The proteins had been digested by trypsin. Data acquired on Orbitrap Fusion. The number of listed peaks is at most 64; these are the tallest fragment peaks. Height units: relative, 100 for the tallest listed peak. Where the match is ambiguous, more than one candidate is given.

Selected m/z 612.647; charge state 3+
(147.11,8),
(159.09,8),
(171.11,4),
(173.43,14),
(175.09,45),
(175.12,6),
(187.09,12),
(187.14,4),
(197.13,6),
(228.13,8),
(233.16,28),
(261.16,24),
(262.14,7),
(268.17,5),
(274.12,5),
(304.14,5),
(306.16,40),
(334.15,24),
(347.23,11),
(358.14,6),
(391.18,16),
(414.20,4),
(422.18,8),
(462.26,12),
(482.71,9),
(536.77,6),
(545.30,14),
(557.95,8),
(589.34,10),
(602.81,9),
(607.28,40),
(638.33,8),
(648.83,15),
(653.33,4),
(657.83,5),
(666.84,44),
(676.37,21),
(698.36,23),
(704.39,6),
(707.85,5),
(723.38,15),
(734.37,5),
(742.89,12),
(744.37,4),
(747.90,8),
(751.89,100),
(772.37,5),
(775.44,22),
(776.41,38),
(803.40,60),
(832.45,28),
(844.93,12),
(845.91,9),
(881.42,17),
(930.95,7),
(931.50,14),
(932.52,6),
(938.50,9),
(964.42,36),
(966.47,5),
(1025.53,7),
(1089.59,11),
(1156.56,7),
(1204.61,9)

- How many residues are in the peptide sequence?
  A total of 18 residues.

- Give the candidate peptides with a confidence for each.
  FWGLGADGTVGANKN(+0.98)SIK - 95%

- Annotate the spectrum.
  y1 at 147.11, immonium W at 159.09, int GL at 171.11, int GLG at 228.13, a2 at 306.16, b2 at 334.15, y3 at 347.23, b3 at 391.18, y4 at 462.26, y11 2+ at 545.30, y12 2+ at 602.81, y13 2+ at 638.33, y14-H2O 2+ at 657.83, y14 2+ at 666.84, y6 at 704.39, y15 2+ at 723.38, y16-H2O 2+ at 742.89, y16 2+ at 751.89, y8 at 832.45, y17 2+ at 844.93, y11 at 1089.59, y12 at 1204.61